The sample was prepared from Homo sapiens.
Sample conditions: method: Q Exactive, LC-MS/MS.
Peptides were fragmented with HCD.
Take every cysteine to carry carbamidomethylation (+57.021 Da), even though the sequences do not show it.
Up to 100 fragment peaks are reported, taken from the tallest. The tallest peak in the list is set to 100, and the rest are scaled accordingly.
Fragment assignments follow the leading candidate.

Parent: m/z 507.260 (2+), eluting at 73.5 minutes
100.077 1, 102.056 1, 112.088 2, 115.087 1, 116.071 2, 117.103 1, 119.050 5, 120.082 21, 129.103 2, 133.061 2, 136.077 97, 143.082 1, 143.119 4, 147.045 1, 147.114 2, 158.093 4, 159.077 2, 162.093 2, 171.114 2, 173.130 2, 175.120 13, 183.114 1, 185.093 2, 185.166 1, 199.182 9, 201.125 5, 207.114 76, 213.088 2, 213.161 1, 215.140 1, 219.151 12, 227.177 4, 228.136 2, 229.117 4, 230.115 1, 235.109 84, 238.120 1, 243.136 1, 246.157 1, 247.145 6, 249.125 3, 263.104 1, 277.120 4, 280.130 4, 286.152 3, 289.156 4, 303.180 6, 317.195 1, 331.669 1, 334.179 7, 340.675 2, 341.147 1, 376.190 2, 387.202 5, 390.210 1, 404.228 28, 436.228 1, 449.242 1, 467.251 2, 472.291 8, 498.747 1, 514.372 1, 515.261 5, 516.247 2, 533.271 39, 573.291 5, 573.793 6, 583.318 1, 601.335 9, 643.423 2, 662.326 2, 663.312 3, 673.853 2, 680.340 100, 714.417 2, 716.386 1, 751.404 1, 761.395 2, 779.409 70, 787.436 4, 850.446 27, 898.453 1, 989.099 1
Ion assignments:
ion	m/z
y1 +R	175.120
y2 +A	246.157
y3 +G	303.180
y4 +T	404.228
y5 +E	533.271
y6 +F	680.340
y6++	340.675
y7 +V	779.409
y7++	390.210
y8 +A	850.446
b2 +YA	235.109
b3 +V	334.179
y1-NH3	158.093
y3-NH3	286.152
y4-NH3	387.202
y5-H2O	515.261
y5-NH3	516.247
y6-H2O	662.326
y6-NH3	663.312
y6-H2O++	331.669
y7-H2O	761.395
a2	207.114
precursor-NH3++	498.747
int. AV-CO	143.119
int. TG	159.077
int. AV	171.114
int. VF-CO	219.151
int. TGA	230.115
int. VF	247.145
int. FE-CO	249.125
int. FE	277.120
int. VFE	376.190
imm(E)	102.056
imm(R-NH3)	112.088
imm(F)	120.082
imm(Y)	136.077
Best hit: YAVFETGAR (99%)
Modifications: none | Backbone bonds with an ion: 8 of 8 | Order not shown by the fragments: none